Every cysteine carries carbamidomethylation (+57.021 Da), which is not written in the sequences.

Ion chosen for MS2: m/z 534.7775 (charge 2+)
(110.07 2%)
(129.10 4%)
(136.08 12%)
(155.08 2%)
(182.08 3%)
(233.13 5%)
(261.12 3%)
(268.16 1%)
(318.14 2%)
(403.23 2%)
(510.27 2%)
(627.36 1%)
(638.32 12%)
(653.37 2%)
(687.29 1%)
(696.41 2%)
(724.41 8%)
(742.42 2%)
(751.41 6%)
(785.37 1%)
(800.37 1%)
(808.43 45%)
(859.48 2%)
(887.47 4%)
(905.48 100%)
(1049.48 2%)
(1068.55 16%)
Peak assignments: y1+ +Y = 182.08; y4+ +RTA = 510.27; y5+ +Q = 638.32; y6+ +I = 751.41; y7+ +G = 808.43; y8+ +P = 905.48; b2+ +YP = 261.12; b3+ +G = 318.14; b8+ = 887.47; a2+ = 233.13; a8+ = 859.48; precursor+ = 1068.55; int. PG = 155.08; int. PGI = 268.16; int. PGIQRT = 653.37; Imm-Y = 136.08
What it could be:
#1 YPGIQRTAY (almost certain)
Modified residues: none; Theoretical neutral mass: 1067.5400 Da; Error: +0.4 ppm; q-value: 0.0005; Residues the ladder does not order: R6-A8

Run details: Experimental condition: organism: Homo sapiens infected with Mycobacterium bovis BCG; strain: THP-1; material: macrophage-like cells (PMA-differentiated); treatment: infection with BCG-GFP; extract: HLA class I-bound peptides (W6/32 immunoprecipitation); fraction: pooled even HPLC fractions. Take into account that no protease digestion was applied to these peptides. Acquisition instrument: Orbitrap Fusion Lumos.